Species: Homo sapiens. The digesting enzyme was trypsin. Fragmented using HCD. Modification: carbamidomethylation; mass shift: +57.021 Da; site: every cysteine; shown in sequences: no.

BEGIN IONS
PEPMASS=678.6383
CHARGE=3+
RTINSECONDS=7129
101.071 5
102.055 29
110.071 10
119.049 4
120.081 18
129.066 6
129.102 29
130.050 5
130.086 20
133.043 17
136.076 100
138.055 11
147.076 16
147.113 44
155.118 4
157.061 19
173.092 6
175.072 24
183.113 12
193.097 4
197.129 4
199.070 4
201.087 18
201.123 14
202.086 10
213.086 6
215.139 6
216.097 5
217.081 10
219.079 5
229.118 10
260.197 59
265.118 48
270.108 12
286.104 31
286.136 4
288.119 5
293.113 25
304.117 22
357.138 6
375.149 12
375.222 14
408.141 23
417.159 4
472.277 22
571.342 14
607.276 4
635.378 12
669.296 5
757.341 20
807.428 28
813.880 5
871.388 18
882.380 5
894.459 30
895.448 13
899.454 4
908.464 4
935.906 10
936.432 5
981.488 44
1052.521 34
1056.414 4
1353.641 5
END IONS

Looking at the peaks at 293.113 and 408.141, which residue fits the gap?
With a residue mass of 115.027, aspartate (D) matches the gap of 115.028.

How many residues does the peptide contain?
Peptide length = 17 residues.

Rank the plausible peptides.
  YEDICPSTHNMDVPN[Deamidated]IK 99%

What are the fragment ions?
y1 (147.113), y2 (260.197), y3 (375.222), y4 (472.277), y5 (571.342), y12 (1353.641), y13(2+) (757.341), y14(2+) (813.880), y15(2+) (871.388), y16(2+) (935.906), b2 (293.113), b3 (408.141), y1-18 (129.102), y1-17 (130.086), a2 (265.118), internal VP (197.129), internal DI-28 (201.123), internal PN[Deamidated] (213.086), internal DI (229.118), imm(E) (102.055), imm(H) (110.071), imm(C(cam)) (133.043), imm(Y) (136.076)